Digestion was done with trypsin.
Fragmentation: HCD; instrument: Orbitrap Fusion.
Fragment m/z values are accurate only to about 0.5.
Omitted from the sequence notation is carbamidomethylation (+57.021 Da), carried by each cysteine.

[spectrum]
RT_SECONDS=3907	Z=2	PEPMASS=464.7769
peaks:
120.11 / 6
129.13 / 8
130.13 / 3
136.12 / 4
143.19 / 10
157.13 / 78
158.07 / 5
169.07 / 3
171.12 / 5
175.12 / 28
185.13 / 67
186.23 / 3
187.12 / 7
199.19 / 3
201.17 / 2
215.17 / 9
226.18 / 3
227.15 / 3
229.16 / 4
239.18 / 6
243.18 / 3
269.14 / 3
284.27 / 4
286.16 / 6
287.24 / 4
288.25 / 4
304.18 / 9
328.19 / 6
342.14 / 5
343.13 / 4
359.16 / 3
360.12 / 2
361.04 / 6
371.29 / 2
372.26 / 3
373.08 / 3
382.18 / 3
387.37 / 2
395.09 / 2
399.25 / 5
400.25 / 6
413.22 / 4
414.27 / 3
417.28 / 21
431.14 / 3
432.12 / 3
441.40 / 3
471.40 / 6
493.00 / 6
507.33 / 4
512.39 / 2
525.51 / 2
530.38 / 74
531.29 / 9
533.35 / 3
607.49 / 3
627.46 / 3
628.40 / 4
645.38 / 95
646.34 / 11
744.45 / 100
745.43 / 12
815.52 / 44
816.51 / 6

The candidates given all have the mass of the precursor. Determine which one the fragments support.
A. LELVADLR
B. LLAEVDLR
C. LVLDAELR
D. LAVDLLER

The answer is D. In terms of matched b and y ions, the counts are 5 for A, 4 for B, 7 for C and 12 for D.

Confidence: 99%
Interpreted peaks:
a(2)	157.13
y(1)	175.12
b(2)	185.13
b(3)	284.27
y(2)-H2O	286.16
y(2)	304.18
a(4)	371.29
y(3)-NH3	400.25
y(3)	417.28
y(4)	530.38
y(4) iso1	531.29
b(6)-H2O	607.49
y(5)-H2O	627.46
y(5)	645.38
y(5) iso1	646.34
y(6)	744.45
y(6) iso1	745.43
y(7)	815.52
y(7) iso1	816.51